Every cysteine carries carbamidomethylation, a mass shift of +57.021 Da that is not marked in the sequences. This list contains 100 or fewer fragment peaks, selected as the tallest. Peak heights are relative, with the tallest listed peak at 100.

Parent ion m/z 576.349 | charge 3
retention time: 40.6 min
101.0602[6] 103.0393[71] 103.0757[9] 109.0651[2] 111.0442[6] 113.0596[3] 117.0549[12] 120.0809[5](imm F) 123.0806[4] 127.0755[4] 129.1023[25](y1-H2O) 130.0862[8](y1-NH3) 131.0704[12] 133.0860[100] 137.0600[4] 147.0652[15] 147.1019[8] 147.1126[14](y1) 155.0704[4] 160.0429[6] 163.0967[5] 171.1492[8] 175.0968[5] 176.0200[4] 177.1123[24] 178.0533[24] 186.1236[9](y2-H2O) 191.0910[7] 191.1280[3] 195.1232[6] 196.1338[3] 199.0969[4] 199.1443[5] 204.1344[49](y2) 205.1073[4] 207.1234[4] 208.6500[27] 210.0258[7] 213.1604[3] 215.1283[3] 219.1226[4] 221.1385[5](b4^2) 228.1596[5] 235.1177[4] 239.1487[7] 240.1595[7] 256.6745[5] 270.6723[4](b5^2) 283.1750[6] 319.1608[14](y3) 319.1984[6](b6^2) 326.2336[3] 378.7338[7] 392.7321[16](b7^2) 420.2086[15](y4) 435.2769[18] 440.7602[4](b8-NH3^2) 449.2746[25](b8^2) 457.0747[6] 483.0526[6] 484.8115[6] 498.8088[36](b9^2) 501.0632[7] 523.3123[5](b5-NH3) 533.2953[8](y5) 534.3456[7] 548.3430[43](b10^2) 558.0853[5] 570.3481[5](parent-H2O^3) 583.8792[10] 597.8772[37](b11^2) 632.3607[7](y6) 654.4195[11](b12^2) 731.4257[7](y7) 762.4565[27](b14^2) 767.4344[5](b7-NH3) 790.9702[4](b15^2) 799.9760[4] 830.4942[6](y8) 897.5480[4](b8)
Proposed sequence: RRAGVPFIVVVITDGK (99%)
Chemical formula: C79H135N23O20 | Share of listed intensity explained: 43% | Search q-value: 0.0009 | Neutral mass: 1726.025 Da | Residues whose order the peaks leave open: R1-G4

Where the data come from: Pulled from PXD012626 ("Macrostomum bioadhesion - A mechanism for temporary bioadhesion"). Sample source (organism): Macrostomum lignano. The proteins were cleaved with trypsin. The peptide ions were fragmented by HCD; the mass spectrometer was Q Exactive.